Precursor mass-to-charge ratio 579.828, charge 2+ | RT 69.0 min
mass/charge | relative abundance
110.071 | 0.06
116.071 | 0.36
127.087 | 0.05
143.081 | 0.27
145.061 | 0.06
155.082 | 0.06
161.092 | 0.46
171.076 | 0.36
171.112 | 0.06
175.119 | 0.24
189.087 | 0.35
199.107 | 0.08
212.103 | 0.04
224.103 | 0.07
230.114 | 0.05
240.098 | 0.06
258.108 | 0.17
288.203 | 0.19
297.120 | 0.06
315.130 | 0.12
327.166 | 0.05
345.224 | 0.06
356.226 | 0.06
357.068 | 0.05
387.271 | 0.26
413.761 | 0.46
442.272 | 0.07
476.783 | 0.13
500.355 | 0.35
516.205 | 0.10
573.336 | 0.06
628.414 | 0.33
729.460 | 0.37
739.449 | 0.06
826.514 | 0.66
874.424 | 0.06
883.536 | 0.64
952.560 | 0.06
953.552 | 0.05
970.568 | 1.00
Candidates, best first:
#1 STSGPTQLVLR, very high, 99%
Chemical formula: C49H87N15O17; Intensity explained: 84%; Cleavages seen: 9 of 10; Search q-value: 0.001; Source protein: F-box-like/WD repeat-containing protein TBL1XR1 (Tbl1xr1, Q8BHJ5); Protein positions: 202-212; Species: Mus musculus; Neutral mass: 1157.641 Da
Assignments: 175.119 is y1 | 288.203 is y2 | 387.271 is y3 | 500.355 is y4 | 628.414 is y5 | 729.460 is y6 | 826.514 is y7 | 413.761 is y7²⁺ | 883.536 is y8 | 442.272 is y8²⁺ | 970.568 is y9 | 189.087 is b2 | 356.226 is y6-H2O²⁺ | 952.560 is y9-H2O | 476.783 is y9-H2O²⁺ | 171.076 is b2-H2O | 258.108 is b3-H2O | 315.130 is b4-H2O | 161.092 is a2 | 127.087 is internal GP-CO | 145.061 is internal SG | 155.082 is internal GP | 171.112 is internal PT-CO | 199.107 is internal PT | 212.103 is internal TQ-H2O | 230.114 is internal TQ | 327.166 is internal PTQ

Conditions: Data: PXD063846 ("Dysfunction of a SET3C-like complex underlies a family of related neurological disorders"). The sample was obtained from Mus musculus. Digestion of the proteins employed trypsin. Fragmentation was carried out by HCD.